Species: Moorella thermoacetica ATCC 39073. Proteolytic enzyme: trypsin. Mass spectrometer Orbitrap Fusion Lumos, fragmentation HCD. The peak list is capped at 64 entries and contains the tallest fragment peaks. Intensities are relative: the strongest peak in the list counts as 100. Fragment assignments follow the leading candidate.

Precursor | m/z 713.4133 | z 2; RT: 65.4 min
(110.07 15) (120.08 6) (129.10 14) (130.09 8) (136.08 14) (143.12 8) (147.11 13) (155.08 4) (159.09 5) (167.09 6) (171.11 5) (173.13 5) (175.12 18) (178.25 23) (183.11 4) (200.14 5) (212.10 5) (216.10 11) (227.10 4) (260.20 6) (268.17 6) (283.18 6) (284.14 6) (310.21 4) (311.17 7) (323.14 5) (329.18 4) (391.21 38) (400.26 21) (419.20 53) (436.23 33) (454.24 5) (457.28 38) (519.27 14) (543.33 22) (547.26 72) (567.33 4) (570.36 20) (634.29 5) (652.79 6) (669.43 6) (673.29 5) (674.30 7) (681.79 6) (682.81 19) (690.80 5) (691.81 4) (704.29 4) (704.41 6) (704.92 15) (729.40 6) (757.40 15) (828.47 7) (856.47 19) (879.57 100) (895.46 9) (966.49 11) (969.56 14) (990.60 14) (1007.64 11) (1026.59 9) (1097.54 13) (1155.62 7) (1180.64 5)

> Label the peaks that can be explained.
147.11 (y1 +K) | 400.26 (y4 +PGV) | 457.28 (y5 +G) | 570.36 (y6 +I) | 669.43 (y7 +V) | 879.57 (y9 +PL) | 1007.64 (y10 +Q) | 419.20 (b4) | 547.26 (b5 +Q) | 757.40 (b7 +PL) | 856.47 (b8 +V) | 969.56 (b9 +I) | 1026.59 (b10 +G) | 1180.64 (b12 +PG) | 129.10 (y1-H2O) | 130.09 (y1-NH3) | 990.60 (y10-NH3) | 391.21 (a4) | 519.27 (a5) | 729.40 (a7) | 828.47 (a8) | 704.41 (precursor-H2O²⁺) | 143.12 (int(LG-CO)) | 155.08 (int(GP)) | 171.11 (int(LG)) | 212.10 (int(GPG)) | 268.17 (int(IGP)) | 310.21 (int(PLV)) | 311.17 (int(GPGV)) | 323.14 (int(GHQ)) | 436.23 (int(LGHQ)) | 110.07 (imm H)

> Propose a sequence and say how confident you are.
  [Gln->pyro-Glu]-QLGHQPLVIGPGVK - 99%
Likely co-fragmented peptide: SGAIMASADNFTIK/2 at m/z 713.36, with 216.10 (b3) | 260.20 (y2) | 329.18 (b4) | 895.46 (y8) | 966.49 (y9) | 1097.54 (y10)